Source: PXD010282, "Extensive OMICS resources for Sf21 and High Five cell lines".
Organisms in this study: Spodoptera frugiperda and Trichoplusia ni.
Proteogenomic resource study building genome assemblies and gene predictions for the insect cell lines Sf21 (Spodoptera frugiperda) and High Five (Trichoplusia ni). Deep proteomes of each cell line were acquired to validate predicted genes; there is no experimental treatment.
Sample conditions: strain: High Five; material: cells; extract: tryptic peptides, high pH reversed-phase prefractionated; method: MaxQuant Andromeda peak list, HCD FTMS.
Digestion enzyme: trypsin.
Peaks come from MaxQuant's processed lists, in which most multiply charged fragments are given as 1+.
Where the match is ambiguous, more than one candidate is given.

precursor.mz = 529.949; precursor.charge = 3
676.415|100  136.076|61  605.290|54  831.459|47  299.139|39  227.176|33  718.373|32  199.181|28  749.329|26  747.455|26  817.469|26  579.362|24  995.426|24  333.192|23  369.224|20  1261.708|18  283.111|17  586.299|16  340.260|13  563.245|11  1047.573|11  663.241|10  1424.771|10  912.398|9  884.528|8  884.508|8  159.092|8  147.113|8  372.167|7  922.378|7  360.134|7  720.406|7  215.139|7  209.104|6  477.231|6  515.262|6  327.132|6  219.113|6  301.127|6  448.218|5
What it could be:
#1 YYTLYHAPPLPPR 0.99
Mods: none; Matched intensity: 44%; Backbone bonds with an ion: 8 of 12; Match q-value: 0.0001; Precursor neutral mass: 1586.825 Da; Residues the ladder does not order: T3-L4, P9-L10, P11-R13
Matched peaks: 136.076 imm Y, 209.104 HA internal, 215.139 TL internal, 299.139 a2, 327.132 b2, 369.224 y3, 372.167 YHA internal, 515.262 TLYH internal, 579.362 y5, 676.415 y6, 747.455 y7, 884.508 y8, 1047.573 y9, 1261.708 y11, 1424.771 y12